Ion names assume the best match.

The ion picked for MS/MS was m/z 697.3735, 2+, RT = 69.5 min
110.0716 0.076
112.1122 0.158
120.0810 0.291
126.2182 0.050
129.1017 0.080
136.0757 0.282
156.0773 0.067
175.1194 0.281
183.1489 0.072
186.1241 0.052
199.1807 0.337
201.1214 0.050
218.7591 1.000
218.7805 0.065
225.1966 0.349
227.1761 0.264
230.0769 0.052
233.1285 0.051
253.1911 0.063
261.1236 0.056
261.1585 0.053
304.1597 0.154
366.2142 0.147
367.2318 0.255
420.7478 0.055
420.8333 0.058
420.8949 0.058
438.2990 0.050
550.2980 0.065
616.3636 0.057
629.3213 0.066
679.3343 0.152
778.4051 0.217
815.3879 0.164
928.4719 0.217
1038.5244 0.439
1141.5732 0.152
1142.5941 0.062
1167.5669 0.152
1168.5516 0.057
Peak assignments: {"1038.5244": "y8", "199.1807": "a2", "120.0810": "imm(F)", "136.0757": "imm(Y)", "175.1194": "y1", "227.1761": "b2", "778.4051": "y6", "1167.5669": "y9", "679.3343": "y5", "550.2980": "y4"}
Assignment: ILEPYVEIFDR
Estimated confidence: 99%
Close rivals: none
PTMs: none; Formula: C66H100N14O19; Intensity explained: 39%; Bond coverage: 6 of 10

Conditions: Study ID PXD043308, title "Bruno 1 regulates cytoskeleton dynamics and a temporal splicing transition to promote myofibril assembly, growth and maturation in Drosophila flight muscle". Sampled organism(s): Drosophila melanogaster. The sample: material: flight muscle. Protease for the digest: trypsin. The spectra come from Q Exactive HF, and fragmentation was by HCD.